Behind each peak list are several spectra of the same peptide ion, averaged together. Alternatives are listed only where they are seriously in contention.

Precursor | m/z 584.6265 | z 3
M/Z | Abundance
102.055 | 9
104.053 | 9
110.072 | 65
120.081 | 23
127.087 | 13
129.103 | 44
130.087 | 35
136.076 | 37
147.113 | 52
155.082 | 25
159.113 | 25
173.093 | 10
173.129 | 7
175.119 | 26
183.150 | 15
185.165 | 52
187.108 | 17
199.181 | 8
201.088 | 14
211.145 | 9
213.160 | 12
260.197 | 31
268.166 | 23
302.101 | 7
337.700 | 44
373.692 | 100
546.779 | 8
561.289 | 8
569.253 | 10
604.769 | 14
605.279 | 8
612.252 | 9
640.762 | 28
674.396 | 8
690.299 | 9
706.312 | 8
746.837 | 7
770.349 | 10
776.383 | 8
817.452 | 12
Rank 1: LVGPLIDVMGSAGEDLK + a potassium ion in place of a proton (+37.956 Da) (site open)
Confidence: highly likely, 90%
Source protein: Alanine--tRNA ligase (alaS, P00957)
Residues: 334-350
Species: Escherichia coli
Interpreted peaks:
  102.055 immonium E
  104.053 immonium M
  129.103 y1-H2O
  130.087 y1-NH3
  147.113 y1
  185.165 a2
  213.160 b2
  260.197 y2
  268.166 int. GPL
  302.101 int. GED
  561.289 y5
  776.383 y8

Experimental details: The sample comes from Escherichia coli. Fragmented using HCD.